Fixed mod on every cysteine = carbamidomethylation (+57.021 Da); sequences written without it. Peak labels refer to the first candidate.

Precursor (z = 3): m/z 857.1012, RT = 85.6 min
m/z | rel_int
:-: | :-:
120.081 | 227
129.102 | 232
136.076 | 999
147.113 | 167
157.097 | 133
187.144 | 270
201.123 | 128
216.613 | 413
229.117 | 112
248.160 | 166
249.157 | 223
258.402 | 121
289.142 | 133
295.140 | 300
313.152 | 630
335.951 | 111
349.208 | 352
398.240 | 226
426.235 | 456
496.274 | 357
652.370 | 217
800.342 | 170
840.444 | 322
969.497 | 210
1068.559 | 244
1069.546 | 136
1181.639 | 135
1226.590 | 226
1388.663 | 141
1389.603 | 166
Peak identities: 147.113 y1 +K, 248.160 y2 +T, 349.208 y3 +T, 496.274 y4 +F, 652.370 y6 +GV, 840.444 y8 +ST, 969.497 y9 +E, 1068.559 y10 +V, 1181.639 y11 +I, 313.152 b3 +PSQ, 426.235 b4 +I, 1388.663 b13, 129.102 y1-H2O, 295.140 b3-H2O, 157.097 a2, 398.240 a4, 201.123 internal VE-CO, 229.117 internal VE, 120.081 immonium F, 136.076 immonium Y
First choice: PSQIPWSETGAAYIVESTGVFTTK
ID confidence: 0.90
PTMs: none
Precursor mass error: +2.7 ppm
Explained intensity: 75%
Bonds covered: 11 of 23
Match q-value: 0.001
Order not fixed by the main ion series: P1-Q3, P5-Y13, S17-T18, G19-V20

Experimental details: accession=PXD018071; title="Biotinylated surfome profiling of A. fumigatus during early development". The sample was sourced from Aspergillus fumigatus CEA10. The proteins underwent trypsin digestion. Instrument used: Q Exactive HF.